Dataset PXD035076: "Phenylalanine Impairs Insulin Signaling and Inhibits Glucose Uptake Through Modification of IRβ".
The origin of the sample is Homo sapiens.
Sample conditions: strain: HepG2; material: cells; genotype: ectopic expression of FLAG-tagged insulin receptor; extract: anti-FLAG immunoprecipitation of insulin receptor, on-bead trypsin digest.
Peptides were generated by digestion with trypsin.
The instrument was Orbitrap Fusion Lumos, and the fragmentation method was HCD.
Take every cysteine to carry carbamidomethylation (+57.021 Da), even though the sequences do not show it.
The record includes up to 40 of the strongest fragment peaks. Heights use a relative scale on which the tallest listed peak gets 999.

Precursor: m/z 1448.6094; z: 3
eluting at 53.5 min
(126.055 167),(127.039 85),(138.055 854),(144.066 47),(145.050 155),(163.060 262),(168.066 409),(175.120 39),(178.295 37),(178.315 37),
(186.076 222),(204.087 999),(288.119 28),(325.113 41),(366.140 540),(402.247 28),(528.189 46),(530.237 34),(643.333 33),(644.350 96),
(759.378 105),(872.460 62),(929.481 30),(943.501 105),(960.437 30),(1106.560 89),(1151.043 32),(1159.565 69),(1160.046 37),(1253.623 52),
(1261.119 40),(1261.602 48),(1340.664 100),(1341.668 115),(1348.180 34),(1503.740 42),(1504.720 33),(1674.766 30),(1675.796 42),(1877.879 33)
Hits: none found
Measured neutral mass: 4342.806 Da